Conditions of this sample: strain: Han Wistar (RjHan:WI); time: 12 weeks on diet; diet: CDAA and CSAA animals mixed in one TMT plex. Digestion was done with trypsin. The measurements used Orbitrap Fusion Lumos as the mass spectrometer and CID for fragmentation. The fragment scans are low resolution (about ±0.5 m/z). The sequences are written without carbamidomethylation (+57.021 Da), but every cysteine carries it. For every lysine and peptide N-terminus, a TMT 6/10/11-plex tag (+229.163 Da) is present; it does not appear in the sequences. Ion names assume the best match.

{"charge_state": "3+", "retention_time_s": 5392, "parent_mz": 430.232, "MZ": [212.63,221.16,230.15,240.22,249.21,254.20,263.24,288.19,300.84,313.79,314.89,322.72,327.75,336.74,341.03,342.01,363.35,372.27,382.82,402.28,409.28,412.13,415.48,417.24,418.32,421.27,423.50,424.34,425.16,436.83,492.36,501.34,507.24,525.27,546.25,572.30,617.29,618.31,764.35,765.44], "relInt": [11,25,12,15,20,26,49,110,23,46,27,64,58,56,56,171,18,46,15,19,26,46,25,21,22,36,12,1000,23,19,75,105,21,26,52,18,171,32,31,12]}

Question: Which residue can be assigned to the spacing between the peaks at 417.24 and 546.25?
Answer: A residue mass of 129.04, that of glutamate (E), matches the observed gap of 129.01.

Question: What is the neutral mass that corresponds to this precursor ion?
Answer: The neutral mass is 1287.674 Da, from (m/z − 1.00728) × 3.

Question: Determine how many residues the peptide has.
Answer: It contains 9 residues.

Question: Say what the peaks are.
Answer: y2 = 288.19; y3 = 417.24; y4 = 546.25; y5 = 617.29; y6 = 764.35; b3 = 525.27; b3(2+) = 263.24; b4(2+) = 336.74; b5(2+) = 372.27; b7(2+) = 501.34; b3-H2O = 507.24; y5 isotope = 618.31; y6 isotope = 765.44

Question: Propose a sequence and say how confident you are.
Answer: GHTFAEELR [0.99]